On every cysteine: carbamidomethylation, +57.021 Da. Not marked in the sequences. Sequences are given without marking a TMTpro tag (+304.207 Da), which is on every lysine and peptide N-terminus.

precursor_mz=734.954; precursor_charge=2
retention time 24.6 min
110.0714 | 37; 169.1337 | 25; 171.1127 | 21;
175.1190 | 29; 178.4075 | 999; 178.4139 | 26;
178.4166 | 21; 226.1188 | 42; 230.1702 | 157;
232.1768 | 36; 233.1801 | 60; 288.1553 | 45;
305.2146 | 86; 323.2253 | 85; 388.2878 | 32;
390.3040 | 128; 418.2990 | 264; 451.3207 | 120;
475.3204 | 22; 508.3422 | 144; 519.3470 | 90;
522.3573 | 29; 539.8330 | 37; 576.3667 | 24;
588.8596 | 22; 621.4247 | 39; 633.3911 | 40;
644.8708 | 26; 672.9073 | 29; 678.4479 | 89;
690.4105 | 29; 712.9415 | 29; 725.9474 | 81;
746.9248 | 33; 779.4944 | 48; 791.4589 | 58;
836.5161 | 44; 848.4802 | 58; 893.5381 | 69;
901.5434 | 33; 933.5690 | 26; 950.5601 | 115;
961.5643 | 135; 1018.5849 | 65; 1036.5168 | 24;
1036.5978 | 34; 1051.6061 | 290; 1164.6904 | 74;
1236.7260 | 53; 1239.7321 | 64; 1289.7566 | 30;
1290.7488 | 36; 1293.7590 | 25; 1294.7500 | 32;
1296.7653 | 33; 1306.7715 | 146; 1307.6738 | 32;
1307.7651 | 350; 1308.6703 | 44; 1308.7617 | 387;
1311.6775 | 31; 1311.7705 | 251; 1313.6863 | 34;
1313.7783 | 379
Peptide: ITGGGTGLGK [99%]
Formula: C52[13C]14H115N13[15N]4O19; Share of listed intensity explained: 34%; Bonds covered: 9 of 9; From protein: 2,4-dienoyl-CoA reductase [(3E)-enoyl-CoA-producing], mitochondrial (DECR1, Q16698); Observed mass: 1467.893 Da; Termini: one end was not made by the enzyme; Order taken from the database: none
Ion assignments:
110.0714 | 37 [n/a]; 169.1337 | 25 [n/a]; 171.1127 | 21 [n/a];
175.1190 | 29 [n/a]; 178.4075 | 999 [n/a]; 178.4139 | 26 [n/a];
178.4166 | 21 [n/a]; 226.1188 | 42 [n/a]; 230.1702 | 157 [n/a];
232.1768 | 36 [n/a]; 233.1801 | 60 [n/a]; 288.1553 | 45 [n/a];
305.2146 | 86 [intact tag]; 323.2253 | 85 [n/a]; 388.2878 | 32 [n/a];
390.3040 | 128 [a1]; 418.2990 | 264 [b1]; 451.3207 | 120 [y1];
475.3204 | 22 [n/a]; 508.3422 | 144 [y2]; 519.3470 | 90 [b2];
522.3573 | 29 [n/a]; 539.8330 | 37 [n/a]; 576.3667 | 24 [b3];
588.8596 | 22 [n/a]; 621.4247 | 39 [y3]; 633.3911 | 40 [b4];
644.8708 | 26 [n/a]; 672.9073 | 29 [n/a]; 678.4479 | 89 [y4];
690.4105 | 29 [b5]; 712.9415 | 29 [n/a]; 725.9474 | 81 [p-H2O^2];
746.9248 | 33 [n/a]; 779.4944 | 48 [y5]; 791.4589 | 58 [b6];
836.5161 | 44 [y6]; 848.4802 | 58 [b7]; 893.5381 | 69 [y7];
901.5434 | 33 [n/a]; 933.5690 | 26 [a8]; 950.5601 | 115 [y8];
961.5643 | 135 [b8]; 1018.5849 | 65 [b9]; 1036.5168 | 24 [n/a];
1036.5978 | 34 [n/a]; 1051.6061 | 290 [y9]; 1164.6904 | 74 [n/a];
1236.7260 | 53 [n/a]; 1239.7321 | 64 [n/a]; 1289.7566 | 30 [n/a];
1290.7488 | 36 [n/a]; 1293.7590 | 25 [n/a]; 1294.7500 | 32 [n/a];
1296.7653 | 33 [n/a]; 1306.7715 | 146 [n/a]; 1307.6738 | 32 [n/a];
1307.7651 | 350 [n/a]; 1308.6703 | 44 [n/a]; 1308.7617 | 387 [n/a];
1311.6775 | 31 [n/a]; 1311.7705 | 251 [n/a]; 1313.6863 | 34 [n/a];
1313.7783 | 379 [n/a]

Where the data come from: The sample material stems from Homo sapiens. The sample: strain: HCT116; material: cell lysate; extract: soluble fraction after 48-58 °C heat gradient; multiplexed treatments: water control, O-acetyl-ADP-ribose, ADP-ribose, nicotinamide, NAD, AMP (1 mM each). Digestion: trypsin. Instrument = Orbitrap Fusion Lumos; fragmentation = HCD.